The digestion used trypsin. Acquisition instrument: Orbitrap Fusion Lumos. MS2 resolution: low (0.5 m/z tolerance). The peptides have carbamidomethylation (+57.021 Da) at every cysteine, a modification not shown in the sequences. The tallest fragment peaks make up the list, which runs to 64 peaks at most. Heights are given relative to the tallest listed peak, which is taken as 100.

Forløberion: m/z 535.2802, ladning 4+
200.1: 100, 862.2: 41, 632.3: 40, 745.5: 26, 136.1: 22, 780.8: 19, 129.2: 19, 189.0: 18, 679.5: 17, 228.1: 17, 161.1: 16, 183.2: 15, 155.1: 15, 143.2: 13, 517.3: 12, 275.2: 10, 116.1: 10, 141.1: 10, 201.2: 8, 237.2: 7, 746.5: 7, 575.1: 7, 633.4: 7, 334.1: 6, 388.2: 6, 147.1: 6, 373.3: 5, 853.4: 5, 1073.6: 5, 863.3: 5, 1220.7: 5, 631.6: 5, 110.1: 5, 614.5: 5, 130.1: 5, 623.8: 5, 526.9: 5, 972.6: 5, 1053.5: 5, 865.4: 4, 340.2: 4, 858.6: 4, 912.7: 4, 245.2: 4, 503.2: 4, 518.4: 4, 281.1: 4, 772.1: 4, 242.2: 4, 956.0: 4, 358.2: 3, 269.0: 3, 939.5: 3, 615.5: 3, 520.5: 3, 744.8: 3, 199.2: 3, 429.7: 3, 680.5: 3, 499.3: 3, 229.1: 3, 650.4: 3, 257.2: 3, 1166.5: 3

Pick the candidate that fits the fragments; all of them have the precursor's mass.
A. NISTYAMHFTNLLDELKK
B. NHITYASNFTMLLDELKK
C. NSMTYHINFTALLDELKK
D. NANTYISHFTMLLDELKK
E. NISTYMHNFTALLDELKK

A, peptide NISTYAMHFTNLLDELKK. Matched b and y ions stand at 25 for A, 12 for B, 11 for C, 11 for D and 17 for E.

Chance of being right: 99%
Marked peaks:
200.1,a2
862.2,y14(2+)
632.3,y5
745.5,y6
136.1,imm(Y)
780.8,y13(2+)
129.2,y1-H2O or y2-H2O(2+)
679.5,y11(2+)
228.1,b2
517.3,y4
275.2,y2
746.5,y6+i
147.1,y1
373.3,y6(2+)
1073.6,y9
1220.7,y10
110.1,imm(H)
972.6,y8
858.6,y7
518.4,y4+i
956.0,y16(2+)
499.3,y4-H2O
650.4,b6
257.2,y2-H2O
1166.5,b10